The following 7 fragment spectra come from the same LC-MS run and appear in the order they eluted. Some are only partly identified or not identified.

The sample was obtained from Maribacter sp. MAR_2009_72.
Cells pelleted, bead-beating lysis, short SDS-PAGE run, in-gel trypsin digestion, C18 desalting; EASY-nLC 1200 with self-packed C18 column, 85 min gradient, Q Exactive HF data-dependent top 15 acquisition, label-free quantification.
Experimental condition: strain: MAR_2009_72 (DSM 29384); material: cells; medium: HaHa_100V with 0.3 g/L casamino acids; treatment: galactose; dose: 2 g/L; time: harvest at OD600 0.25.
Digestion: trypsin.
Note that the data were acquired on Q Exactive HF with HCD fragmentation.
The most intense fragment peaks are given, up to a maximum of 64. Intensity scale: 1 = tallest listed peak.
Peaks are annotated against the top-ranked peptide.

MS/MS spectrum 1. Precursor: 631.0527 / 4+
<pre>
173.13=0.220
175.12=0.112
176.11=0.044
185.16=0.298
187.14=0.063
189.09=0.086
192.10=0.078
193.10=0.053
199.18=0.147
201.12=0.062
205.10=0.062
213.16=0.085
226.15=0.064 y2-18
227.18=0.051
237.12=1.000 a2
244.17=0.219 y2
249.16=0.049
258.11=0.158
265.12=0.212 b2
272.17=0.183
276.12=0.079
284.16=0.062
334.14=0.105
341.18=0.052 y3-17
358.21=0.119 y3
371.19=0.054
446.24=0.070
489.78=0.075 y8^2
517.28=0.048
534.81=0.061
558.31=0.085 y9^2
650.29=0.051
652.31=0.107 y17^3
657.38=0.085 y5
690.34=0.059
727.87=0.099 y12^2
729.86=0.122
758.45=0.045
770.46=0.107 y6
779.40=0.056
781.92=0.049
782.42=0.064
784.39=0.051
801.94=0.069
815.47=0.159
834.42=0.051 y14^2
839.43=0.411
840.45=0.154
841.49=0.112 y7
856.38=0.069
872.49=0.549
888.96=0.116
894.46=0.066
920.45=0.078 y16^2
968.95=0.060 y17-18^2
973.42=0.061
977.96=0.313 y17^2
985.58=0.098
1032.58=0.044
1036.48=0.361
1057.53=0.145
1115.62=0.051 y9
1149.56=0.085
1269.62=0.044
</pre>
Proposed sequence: TYTSIN(deam)GDNVHSDHHALWINPK at M+1 - 90%
Formula: C111H162N32O36
Cleavages seen: 12 of 21
Observed mass: 2520.182 Da (M+1 peak)

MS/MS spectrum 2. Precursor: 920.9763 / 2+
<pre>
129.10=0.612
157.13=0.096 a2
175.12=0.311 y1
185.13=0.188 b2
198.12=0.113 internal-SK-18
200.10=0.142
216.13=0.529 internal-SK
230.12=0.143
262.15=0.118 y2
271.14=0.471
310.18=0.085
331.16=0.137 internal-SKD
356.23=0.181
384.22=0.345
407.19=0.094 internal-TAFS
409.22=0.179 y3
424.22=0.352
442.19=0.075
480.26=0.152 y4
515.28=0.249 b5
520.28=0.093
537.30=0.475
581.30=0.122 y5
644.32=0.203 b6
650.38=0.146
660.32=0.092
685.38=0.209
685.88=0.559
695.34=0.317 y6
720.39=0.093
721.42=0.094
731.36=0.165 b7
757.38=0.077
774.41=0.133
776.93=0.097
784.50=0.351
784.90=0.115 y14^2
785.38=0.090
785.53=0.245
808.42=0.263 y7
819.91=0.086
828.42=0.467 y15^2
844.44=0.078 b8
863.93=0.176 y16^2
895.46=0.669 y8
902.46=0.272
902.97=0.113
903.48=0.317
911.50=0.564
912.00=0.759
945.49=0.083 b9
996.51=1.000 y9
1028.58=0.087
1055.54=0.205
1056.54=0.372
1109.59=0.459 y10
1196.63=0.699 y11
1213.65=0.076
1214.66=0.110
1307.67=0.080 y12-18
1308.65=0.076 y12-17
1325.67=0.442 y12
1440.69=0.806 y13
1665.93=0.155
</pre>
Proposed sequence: IASKDESLTSLNTAFSR at M+1 - 99%
Formula: C78H130N22O29
Cleavages seen: 16 of 16
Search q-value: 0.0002
Observed mass: 1839.938 Da (M+1 peak)

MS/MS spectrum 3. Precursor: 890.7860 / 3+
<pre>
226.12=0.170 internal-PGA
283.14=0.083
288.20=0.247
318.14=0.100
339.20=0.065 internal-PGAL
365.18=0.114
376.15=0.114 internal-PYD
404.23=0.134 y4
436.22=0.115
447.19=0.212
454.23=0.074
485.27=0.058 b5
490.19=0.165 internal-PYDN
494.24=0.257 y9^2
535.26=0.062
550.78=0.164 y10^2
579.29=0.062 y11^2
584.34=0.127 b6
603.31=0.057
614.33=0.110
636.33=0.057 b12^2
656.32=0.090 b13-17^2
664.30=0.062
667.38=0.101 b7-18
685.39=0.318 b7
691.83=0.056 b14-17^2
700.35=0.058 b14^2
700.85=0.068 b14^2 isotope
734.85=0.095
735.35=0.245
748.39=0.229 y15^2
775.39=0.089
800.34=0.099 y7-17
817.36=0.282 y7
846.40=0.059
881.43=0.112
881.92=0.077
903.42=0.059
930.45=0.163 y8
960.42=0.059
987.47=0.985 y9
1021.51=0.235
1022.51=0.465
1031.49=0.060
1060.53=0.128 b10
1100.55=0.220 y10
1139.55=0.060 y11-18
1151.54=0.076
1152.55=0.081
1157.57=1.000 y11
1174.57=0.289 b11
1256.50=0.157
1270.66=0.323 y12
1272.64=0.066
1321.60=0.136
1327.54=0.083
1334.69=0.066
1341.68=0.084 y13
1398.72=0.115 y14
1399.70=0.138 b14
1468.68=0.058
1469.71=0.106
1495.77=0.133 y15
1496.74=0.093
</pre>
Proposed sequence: AGLKDVTPYDNPGALGLGIHEM(ox)GTAR at M+1 - 75% / AGLKDVTPYDNPGALGLGIH(ox)EMGTAR at M+1 - 20%
Observed mass: 2669.336 Da (M+1 peak)

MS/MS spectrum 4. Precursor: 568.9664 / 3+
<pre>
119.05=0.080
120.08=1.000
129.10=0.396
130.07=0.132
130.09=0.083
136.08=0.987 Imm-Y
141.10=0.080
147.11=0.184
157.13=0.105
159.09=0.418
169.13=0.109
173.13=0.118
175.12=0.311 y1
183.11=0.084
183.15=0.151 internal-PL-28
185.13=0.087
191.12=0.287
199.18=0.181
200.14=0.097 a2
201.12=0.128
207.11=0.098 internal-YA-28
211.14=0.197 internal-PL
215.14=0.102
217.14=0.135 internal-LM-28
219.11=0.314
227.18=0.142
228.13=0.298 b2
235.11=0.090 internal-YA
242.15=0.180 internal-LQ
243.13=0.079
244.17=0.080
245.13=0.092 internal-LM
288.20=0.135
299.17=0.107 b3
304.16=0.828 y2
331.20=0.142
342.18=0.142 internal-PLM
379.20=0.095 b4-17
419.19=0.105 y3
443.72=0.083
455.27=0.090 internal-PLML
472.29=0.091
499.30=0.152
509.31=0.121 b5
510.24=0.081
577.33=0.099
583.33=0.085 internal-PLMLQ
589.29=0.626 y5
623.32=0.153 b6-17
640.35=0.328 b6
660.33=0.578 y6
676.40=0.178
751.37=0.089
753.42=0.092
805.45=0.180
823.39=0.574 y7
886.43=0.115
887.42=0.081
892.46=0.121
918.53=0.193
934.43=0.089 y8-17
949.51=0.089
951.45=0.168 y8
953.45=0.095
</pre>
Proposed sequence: INAPLMLQYAGLDER at M+1 - 99%
Formula: C75H122N20O23S
Cleavages seen: 11 of 14
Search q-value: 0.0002
Observed mass: 1703.877 Da (M+1 peak)

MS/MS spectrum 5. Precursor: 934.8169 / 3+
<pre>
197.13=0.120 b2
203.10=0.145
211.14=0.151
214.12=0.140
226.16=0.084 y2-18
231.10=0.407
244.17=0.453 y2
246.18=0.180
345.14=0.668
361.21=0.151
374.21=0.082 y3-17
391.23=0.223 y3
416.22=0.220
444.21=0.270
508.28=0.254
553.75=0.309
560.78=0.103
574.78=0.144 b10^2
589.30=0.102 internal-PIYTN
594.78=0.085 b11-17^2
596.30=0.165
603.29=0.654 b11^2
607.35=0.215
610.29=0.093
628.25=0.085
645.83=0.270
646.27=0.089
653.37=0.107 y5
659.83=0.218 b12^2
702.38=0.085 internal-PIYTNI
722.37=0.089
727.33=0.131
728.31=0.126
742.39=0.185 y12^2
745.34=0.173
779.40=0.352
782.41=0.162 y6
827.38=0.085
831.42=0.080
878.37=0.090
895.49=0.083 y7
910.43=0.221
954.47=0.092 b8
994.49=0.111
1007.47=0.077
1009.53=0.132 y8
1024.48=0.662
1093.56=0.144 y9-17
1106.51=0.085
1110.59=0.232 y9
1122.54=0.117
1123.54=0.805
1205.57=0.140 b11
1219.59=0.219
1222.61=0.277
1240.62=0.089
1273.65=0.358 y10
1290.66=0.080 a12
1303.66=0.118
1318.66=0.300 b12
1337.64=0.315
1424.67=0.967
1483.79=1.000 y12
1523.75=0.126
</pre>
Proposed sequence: VPSNWELQGHGIPIYTNIEYVFPK at M+1 - 99%
Formula: C133H193N31O36
Cleavages seen: 13 of 23
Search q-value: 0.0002
Observed mass: 2801.429 Da (M+1 peak)

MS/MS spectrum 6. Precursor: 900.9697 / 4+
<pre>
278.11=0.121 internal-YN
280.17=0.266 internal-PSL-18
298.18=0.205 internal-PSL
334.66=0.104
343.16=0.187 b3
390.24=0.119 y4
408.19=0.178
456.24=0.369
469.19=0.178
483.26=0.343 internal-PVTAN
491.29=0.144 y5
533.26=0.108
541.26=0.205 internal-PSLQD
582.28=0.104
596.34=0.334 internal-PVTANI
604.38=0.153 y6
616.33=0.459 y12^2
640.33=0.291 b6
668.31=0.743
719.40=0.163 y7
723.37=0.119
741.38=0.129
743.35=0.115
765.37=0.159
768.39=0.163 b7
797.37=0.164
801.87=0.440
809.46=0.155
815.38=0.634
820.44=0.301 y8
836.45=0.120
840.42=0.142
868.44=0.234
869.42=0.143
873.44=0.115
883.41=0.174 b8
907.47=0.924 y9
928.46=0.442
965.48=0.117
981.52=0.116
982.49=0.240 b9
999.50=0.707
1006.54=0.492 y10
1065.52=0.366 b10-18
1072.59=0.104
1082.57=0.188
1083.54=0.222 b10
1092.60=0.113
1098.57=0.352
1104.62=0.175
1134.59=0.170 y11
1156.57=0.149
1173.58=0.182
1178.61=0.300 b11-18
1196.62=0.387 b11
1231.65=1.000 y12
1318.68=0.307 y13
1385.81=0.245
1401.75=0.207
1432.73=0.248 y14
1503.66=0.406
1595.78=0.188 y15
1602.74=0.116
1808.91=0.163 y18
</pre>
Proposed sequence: INDPSLQDVTIPVTANIGGVYNSPQVSTDLTSGVK at M+1 - 90% / INDPSLQDVTIPVTAN(deam)IGGVYNSPQVSTDLTSGVK - 5%
Formula: C156H255N41O56
Cleavages seen: 20 of 34
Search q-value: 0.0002
Observed mass: 3599.850 Da (M+1 peak)

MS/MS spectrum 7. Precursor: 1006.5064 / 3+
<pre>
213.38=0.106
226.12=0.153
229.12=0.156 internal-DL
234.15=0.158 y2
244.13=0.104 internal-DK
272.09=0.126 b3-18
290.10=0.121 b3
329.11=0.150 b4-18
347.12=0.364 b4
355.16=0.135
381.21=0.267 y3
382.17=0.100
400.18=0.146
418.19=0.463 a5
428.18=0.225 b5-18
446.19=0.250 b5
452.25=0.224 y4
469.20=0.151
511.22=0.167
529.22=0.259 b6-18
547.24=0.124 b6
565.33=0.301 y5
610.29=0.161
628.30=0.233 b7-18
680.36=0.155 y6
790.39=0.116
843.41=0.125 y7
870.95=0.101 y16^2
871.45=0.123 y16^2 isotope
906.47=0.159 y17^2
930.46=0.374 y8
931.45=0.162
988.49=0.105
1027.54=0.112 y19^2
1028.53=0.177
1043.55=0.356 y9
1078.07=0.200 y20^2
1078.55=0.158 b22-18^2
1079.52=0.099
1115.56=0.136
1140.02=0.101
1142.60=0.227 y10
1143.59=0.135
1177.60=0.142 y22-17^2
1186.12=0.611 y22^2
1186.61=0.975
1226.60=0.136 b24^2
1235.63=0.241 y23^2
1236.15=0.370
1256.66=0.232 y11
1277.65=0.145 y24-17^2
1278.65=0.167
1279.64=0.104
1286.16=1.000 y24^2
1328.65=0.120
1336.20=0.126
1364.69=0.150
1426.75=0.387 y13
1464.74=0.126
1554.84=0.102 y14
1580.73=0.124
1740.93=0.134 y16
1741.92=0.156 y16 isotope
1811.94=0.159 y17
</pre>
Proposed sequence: SSDGVTVSETEIAADKGLNVLSYDLAFSK at M+1 - 99%
Formula: C131H210N32O49
Cleavages seen: 21 of 28
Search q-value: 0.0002
Observed mass: 3016.497 Da (M+1 peak)